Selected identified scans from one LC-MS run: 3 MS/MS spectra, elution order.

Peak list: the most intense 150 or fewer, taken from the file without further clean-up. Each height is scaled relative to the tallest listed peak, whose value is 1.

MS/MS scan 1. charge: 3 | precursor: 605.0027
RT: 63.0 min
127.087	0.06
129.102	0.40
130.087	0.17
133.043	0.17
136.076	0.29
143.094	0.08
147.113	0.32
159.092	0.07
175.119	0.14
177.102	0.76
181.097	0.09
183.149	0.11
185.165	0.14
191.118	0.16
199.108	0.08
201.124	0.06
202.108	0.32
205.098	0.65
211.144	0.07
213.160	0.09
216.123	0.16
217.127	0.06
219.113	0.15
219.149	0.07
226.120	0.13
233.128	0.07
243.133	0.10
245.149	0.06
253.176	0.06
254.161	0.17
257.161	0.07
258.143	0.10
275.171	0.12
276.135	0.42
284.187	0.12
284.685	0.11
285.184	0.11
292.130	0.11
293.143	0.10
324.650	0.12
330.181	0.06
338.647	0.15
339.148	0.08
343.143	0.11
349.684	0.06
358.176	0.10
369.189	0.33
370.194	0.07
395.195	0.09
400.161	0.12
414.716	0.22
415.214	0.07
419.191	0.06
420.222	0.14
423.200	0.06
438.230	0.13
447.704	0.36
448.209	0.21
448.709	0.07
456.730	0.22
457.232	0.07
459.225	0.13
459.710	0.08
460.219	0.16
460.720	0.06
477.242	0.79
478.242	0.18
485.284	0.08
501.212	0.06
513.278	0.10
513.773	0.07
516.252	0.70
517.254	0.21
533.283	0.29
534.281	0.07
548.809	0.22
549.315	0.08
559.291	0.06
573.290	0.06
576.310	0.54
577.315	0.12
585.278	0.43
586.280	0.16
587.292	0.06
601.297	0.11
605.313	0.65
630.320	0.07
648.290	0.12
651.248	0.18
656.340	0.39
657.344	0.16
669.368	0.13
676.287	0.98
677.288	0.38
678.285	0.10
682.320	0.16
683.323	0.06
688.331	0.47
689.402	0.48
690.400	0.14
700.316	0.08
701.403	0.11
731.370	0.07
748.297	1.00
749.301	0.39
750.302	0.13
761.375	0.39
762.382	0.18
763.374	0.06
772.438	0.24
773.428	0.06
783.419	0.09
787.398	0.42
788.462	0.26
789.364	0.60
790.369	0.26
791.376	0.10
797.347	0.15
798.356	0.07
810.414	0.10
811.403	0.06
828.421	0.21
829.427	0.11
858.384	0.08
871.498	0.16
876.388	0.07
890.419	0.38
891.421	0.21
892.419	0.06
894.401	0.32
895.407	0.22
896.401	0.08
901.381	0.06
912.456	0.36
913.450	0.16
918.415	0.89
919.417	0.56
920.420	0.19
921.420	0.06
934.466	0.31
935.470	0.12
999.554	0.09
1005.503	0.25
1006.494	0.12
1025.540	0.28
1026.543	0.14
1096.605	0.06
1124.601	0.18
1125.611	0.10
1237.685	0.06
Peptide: VDRNAINELVLVGGSTR (prob. 99%)
Interpreted peaks:
y1: 175.119
b3-18^2+: 177.102
y4: 420.222
b8^2+: 456.730
b8^2+ 13C: 457.232
y5-18: 459.225
y5-17: 460.219
y5: 477.242
y5 13C: 478.242
b9^2+: 513.278
y6-17: 559.291
y6: 576.310
y6 13C: 577.315
b6: 669.368
y7: 689.402
y7 13C: 690.400
b7: 783.419
y8: 788.462
b8: 912.456
b9: 1025.540
b9 13C: 1026.543
a10: 1096.605
b10: 1124.601
b10 13C: 1125.611
b11: 1237.685
Likely also present: GFAFVSYYQK, 2+, precursor 605.30. Ions: y1 147.113, b2 205.098, y2 275.171, b3 276.135, b4 423.200, y4 601.297, y5 688.331, y6 787.398, y7 934.466, y8 1005.503

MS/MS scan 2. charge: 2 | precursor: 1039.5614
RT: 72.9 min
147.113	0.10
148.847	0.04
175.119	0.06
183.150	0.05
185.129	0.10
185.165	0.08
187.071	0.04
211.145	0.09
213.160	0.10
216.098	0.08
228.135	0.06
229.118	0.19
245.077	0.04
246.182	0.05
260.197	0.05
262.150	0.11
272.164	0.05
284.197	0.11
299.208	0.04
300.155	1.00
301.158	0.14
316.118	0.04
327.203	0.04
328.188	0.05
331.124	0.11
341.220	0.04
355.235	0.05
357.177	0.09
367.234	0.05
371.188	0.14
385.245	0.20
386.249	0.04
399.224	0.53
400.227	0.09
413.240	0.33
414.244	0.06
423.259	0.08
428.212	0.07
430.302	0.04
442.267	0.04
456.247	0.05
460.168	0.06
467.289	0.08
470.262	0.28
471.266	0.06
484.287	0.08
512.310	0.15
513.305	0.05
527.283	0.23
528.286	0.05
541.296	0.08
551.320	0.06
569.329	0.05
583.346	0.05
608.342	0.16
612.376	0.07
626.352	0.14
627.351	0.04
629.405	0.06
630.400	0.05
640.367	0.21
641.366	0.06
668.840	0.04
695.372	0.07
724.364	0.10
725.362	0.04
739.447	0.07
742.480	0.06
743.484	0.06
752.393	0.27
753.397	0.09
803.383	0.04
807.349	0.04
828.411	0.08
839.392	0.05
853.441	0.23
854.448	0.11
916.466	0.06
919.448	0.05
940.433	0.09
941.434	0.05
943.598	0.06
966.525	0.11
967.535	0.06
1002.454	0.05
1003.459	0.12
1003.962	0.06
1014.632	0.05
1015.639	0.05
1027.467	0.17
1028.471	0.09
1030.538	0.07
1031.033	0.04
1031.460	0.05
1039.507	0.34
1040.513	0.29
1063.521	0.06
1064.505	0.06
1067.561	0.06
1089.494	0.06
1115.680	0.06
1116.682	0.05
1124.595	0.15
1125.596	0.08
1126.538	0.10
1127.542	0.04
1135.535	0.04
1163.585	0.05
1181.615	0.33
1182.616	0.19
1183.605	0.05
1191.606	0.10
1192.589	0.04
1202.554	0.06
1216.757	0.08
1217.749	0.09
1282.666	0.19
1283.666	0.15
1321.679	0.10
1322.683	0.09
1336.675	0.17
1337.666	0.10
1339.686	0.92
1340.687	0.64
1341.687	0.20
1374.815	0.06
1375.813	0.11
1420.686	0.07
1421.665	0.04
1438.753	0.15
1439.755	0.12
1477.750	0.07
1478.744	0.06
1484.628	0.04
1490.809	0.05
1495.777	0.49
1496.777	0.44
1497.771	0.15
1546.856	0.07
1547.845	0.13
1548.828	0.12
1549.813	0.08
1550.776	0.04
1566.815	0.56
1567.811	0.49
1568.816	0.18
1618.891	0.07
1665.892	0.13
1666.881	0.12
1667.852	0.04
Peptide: IDALVAGVGTGGTLTGSGQYLK (prob. 99%)
Interpreted peaks:
y1: 147.113
internal AL: 185.129
internal LV-28: 185.165
internal DA: 187.071
internal LV: 213.160
internal VAG: 228.135
b2: 229.118
y2: 260.197
a3: 272.164
internal ALV: 284.197
b3: 300.155
b3 13C: 301.158
internal VAGV: 327.203
internal LVAG: 341.220
internal ALVA: 355.235
a4: 385.245
a4 13C: 386.249
internal DALV: 399.224
internal DALV 13C: 400.227
b4: 413.240
b4 13C: 414.244
y3: 423.259
b5: 512.310
y4: 551.320
b6: 583.346
y5: 608.342
a7: 612.376
b7: 640.367
b7 13C: 641.366
y6: 695.372
y7: 752.393
y7 13C: 753.397
y8: 853.441
y8 13C: 854.448
y9: 966.525
y9 13C: 967.535
y11: 1124.595
y11 13C: 1125.596
y12: 1181.615
y12 13C: 1182.616
y13: 1282.666
y13 13C: 1283.666
y14-18: 1321.679
y14-18 13C: 1322.683
y14: 1339.686
y14 13C: 1340.687
y14 13C2: 1341.687
y15: 1438.753
y15 13C: 1439.755
y16: 1495.777
y16 13C: 1496.777
y16 13C2: 1497.771
y17: 1566.815
y17 13C: 1567.811
y17 13C2: 1568.816
y18: 1665.892
Likely also present: TNDEAGDGTTTATVLAQAIVK, 2+, precursor 1038.53. Ions: b2 216.098, y2 246.182, b3 331.124, y4 430.302, b4 460.168, y7 742.480

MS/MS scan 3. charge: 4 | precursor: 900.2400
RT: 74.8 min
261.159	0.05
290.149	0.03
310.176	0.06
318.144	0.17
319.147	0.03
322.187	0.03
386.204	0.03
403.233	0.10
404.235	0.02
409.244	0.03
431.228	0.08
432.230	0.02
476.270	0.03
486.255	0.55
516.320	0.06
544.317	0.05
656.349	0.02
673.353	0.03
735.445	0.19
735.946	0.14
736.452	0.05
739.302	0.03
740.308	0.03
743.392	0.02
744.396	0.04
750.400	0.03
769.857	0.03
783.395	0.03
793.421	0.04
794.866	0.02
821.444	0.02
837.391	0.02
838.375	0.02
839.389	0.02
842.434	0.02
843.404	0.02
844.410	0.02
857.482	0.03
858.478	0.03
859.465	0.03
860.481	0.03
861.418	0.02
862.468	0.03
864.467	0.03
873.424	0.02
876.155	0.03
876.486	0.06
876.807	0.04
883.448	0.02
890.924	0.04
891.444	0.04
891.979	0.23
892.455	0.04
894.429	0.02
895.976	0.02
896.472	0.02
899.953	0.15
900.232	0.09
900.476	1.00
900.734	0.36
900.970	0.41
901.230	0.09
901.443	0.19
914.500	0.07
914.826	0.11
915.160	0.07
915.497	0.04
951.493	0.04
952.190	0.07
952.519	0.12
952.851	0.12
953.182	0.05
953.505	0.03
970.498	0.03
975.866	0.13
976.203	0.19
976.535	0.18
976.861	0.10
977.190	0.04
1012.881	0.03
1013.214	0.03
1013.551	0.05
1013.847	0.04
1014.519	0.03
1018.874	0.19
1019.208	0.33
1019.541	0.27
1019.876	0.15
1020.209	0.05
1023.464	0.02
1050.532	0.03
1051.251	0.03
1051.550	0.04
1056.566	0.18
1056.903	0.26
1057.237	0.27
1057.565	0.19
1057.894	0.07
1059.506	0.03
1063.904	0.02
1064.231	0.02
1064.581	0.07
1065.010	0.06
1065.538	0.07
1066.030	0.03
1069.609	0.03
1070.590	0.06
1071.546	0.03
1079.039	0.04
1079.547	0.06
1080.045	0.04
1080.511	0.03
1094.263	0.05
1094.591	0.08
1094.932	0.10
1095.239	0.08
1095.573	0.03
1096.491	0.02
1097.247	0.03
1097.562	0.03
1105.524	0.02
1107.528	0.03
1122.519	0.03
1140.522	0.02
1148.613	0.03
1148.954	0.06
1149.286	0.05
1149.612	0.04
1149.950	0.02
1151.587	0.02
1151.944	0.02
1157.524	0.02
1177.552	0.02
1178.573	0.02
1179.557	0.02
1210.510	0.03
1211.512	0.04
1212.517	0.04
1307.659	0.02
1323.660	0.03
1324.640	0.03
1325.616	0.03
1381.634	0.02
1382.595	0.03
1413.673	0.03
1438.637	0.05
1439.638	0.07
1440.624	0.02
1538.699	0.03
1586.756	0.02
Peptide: GPYLLEALDTMKEPTRPTDKPLRLPLQDVYK (prob. 90%)
Interpreted peaks:
a3: 290.149
y2: 310.176
b3: 318.144
b3 13C: 319.147
a4: 403.233
a4 13C: 404.235
y3: 409.244
b4: 431.228
b4 13C: 432.230
a5: 516.320
b5: 544.317
b6: 673.353
y12^2+: 735.445
y12^2+ 13C: 735.946
y12^2+ 13C2: 736.452
b7: 744.396
b8: 857.482
b8 13C: 858.478
y7: 862.468
y22^3+: 876.155
y22^3+ 13C: 876.486
p-17^4+: 895.976
y23^3+: 914.500
y24^3+: 952.190
y24^3+ 13C: 952.519
y24^3+ 13C2: 952.851
y24^3+ 13C3: 953.182
y25^3+: 975.866
y25^3+ 13C: 976.203
y25^3+ 13C2: 976.535
y25^3+ 13C3: 976.861
y26^3+: 1018.874
y26^3+ 13C: 1019.208
y26^3+ 13C2: 1019.541
y26^3+ 13C3: 1019.876
y27^3+: 1056.566
y27^3+ 13C: 1056.903
y27^3+ 13C2: 1057.237
y27^3+ 13C3: 1057.565
b28^3+: 1063.904
b28^3+ 13C: 1064.231
y28^3+: 1094.263
y28^3+ 13C: 1094.591
y28^3+ 13C2: 1094.932
y29^3+: 1148.613
y29^3+ 13C: 1148.954
y29^3+ 13C2: 1149.286
y29^3+ 13C3: 1149.612

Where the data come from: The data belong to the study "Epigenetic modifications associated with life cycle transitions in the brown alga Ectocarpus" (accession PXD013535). The sample derives from Ectocarpus siliculosus. Conditions of this sample: strain: Ec32; material: histones from isolated nuclei; extract: acid-extracted histones, SDS-PAGE gel band, protease digest. Enzymatic digestion was performed using trypsin. The measurements used Q Exactive HF-X as the mass spectrometer and HCD for fragmentation.